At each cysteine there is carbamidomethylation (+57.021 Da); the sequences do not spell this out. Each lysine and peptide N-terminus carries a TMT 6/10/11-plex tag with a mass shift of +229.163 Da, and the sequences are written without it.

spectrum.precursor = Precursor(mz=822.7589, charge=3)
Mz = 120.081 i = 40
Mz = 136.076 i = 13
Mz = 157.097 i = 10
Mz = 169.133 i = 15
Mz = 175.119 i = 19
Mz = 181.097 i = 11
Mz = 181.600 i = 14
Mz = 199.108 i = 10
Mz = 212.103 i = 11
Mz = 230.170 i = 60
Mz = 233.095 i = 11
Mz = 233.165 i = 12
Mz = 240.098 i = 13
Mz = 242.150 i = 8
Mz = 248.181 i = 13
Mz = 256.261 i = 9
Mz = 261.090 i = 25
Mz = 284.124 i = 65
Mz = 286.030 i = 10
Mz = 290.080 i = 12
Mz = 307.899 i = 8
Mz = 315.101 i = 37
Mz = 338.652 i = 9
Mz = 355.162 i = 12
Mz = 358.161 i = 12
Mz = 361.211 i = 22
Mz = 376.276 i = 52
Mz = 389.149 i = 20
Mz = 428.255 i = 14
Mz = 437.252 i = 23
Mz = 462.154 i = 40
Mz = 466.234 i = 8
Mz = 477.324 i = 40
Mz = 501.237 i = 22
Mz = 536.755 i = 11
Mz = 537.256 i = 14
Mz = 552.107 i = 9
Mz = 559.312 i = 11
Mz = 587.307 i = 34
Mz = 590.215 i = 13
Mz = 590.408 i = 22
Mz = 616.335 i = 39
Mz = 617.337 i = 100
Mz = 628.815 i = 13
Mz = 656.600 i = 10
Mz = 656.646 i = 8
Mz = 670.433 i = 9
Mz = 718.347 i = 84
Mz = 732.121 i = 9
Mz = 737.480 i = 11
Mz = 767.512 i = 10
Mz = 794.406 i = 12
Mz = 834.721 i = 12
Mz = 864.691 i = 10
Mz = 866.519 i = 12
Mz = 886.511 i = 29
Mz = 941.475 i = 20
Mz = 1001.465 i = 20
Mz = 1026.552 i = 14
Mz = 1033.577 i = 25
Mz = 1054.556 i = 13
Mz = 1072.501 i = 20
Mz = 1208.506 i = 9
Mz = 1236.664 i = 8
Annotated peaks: 120.081 -> F immonium, 136.076 -> Y immonium, 175.119 -> y1+, 230.170 -> whole tag, 242.150 -> internal GAL, 284.124 -> internal PAD, 355.162 -> internal PADA, 358.161 -> internal LED, 361.211 -> b1+, 437.252 -> y3+, 559.312 -> a3+, 587.307 -> b3+, 718.347 -> b4+, 794.406 -> y6+, 941.475 -> y7+, 1001.465 -> b7+, 1054.556 -> y8+, 1072.501 -> b8+
Hits:
* MPEMPADAVGALLFLEDYVR (0.99)
Modifications: only the fixed ones
Explained intensity: 37%
Measured neutral mass: 2465.255 Da

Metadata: This one is from Rattus norvegicus. Conditions of this sample: material: whole brain. Peptides were produced with trypsin as the protease. Mass spectrometer Orbitrap Fusion, fragmentation HCD.